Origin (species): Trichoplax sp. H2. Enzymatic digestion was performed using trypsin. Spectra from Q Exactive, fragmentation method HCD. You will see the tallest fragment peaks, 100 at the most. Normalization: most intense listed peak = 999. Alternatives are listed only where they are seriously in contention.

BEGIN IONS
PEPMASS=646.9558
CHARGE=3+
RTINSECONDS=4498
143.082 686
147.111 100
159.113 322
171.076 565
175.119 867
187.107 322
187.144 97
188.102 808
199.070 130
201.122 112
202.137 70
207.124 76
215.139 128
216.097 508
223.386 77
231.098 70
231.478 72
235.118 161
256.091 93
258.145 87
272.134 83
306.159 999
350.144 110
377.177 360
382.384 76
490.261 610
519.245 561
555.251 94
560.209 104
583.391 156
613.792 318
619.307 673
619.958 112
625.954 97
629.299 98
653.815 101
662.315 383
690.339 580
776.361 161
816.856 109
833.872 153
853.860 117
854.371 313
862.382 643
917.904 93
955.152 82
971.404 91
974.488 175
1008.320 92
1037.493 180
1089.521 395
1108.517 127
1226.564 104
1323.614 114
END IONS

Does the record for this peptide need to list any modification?
No, nothing to report.

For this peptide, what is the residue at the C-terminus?
Arginine, i.e. R.

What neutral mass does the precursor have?
First m/z − 1.00728, then × 3: 1937.846 Da.

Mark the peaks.
* 175.119 = y1
* 188.102 = a2
* 199.070 = b2-NH3
* 201.122 = IS internal
* 207.124 = PH-CO internal
* 216.097 = b2
* 235.118 = PH internal
* 256.091 = b3-NH3
* 272.134 = y2-H2O
* 350.144 = PHD internal
* 377.177 = y3
* 490.261 = y4
* 560.209 = b11-NH3++
* 613.792 = y11++
* 619.307 = y5
* 662.315 = y12++
* 690.339 = y6
* 776.361 = y14++
* 816.856 = b16-NH3++
* 833.872 = y15++
* 853.860 = y16-NH3++
* 862.382 = y16++
* 974.488 = y9
* 1089.521 = y10
* 1226.564 = y11
* 1323.614 = y12

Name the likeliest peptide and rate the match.
1) NTGDNNPHDGNIAEISDR, 99%

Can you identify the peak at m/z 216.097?
m/z 216.097 = b2; the first 2 residues (NT), charge 1+.

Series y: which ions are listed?
y1, y3, y4, y5, y6, y9, y10, y11, y12, y14, y15 and y16.

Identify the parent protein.
Nuclear protein MDM1 (TRIADDRAFT_60017, B3S729, Trichoplax adhaerens), residues 538 to 555.